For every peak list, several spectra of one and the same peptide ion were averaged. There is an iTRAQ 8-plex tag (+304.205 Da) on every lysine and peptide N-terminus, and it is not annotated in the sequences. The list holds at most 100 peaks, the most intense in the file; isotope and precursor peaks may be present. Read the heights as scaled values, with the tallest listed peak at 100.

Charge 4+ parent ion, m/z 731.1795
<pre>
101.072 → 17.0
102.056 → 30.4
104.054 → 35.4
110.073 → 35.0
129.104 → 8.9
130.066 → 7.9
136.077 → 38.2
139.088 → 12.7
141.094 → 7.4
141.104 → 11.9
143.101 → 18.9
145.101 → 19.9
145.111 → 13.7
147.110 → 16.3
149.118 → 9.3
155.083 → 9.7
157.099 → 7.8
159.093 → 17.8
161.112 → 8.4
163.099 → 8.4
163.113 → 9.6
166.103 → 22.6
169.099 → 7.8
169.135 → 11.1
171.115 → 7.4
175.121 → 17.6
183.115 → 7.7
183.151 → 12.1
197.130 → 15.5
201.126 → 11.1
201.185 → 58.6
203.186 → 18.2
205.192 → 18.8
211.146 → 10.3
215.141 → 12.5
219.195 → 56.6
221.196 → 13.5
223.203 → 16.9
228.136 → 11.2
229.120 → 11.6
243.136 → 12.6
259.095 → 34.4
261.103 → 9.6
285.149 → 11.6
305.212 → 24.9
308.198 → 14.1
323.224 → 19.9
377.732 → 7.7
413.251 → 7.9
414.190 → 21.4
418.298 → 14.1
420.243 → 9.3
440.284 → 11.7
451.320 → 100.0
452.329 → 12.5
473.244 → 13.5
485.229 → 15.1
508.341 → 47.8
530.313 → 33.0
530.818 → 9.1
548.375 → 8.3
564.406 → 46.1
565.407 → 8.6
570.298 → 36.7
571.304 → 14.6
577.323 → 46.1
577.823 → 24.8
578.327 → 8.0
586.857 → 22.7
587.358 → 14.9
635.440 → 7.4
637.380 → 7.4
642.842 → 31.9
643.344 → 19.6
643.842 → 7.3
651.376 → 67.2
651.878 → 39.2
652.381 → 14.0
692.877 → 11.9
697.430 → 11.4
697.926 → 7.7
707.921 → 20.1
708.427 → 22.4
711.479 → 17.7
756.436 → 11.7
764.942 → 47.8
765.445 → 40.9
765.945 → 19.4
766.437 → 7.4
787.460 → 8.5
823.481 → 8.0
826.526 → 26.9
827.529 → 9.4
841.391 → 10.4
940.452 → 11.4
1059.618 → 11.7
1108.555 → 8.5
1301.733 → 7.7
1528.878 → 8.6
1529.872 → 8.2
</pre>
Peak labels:
y1 +K	451.32
y2 +L	564.41
y3 +F	711.48
y9++	697.43
b7	1059.62
b7++	530.31
b8++ +I	586.86
b9 +E	1301.73
b9++	651.38
b10++ +L	707.92
b11 +N	1528.88
b11++	764.94
b11-NH3++	756.44
PPL internal	308.20
PLFD internal	473.24
PPLFD internal	570.30
immonium E	102.06
cleaved tag	305.21
y1 13C	452.33
b7++ 13C	530.82
y2 13C	565.41
PPLFD internal 13C	571.30
b8++ 13C	587.36
b9++ 13C	651.88
b9++ 13C2	652.38
y9++ 13C	697.93
b10++ 13C	708.43
b11++ 13C	765.45
b11++ 13C2	765.95
b11++ 13C3	766.44
b11 13C	1529.87
Peptide: RLGIEEGIELNPPLFDLFLK [fairly high, 90%]
Bonds covered: 8 of 19; Residues the ladder does not order: R1-G7, P12-L17

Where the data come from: The sample under study is from Escherichia coli. Frag. method: HCD.